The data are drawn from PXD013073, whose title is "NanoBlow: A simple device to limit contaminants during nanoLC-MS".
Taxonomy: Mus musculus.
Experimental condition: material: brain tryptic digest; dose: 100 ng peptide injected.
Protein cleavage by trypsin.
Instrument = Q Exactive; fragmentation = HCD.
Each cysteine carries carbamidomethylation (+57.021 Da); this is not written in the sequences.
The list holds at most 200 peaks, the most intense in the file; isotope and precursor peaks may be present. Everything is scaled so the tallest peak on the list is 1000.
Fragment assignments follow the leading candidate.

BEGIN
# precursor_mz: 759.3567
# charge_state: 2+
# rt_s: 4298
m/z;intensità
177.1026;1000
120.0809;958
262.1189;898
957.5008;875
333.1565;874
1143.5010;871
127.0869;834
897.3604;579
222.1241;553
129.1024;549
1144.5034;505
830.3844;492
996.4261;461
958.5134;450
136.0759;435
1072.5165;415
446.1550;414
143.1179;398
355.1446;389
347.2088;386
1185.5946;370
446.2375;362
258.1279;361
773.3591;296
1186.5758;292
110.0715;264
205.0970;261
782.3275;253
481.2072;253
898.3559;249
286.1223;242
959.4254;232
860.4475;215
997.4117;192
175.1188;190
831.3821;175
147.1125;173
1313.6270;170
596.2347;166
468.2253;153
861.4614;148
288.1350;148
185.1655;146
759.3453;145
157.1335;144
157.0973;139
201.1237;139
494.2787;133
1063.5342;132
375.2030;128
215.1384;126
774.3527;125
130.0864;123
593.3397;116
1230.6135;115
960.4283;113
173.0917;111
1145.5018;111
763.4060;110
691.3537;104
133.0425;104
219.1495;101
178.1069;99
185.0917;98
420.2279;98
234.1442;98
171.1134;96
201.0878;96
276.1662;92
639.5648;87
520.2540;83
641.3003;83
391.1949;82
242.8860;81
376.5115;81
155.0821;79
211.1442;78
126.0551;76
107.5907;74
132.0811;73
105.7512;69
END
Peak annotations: y1 +K at 147.1125; y2 +S at 234.1442; y4 +SC at 481.2072; y5 +D at 596.2347; y7 +SV at 782.3275; y8 +D at 897.3604; y9 +V at 996.4261; y10 +F at 1143.5010; b2 +GF at 205.0970; b3 +G at 262.1189; b4 +I at 375.2030; y1-H2O at 129.1024; y1-NH3 at 130.0864; a2 at 177.1026; a4 at 347.2088; p++ at 759.3453; immonium F at 120.0809; immonium C(cam) at 133.0425; a2 M+1 at 178.1069; y8 M+1 at 898.3559; y10 M+1 at 1144.5034; y10 M+2 at 1145.5018
Rank 1: GFGIFVDSVDSCSK (99%)
Chemical formula: C66H100N16O23S | Mass error: +7.9 ppm | Explained intensity: 39% | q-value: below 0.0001 | Protein's organism: Mus musculus | Neutral mass: 1516.699 Da | Residues whose order the peaks leave open: G1-F2, S8-V9, S11-C12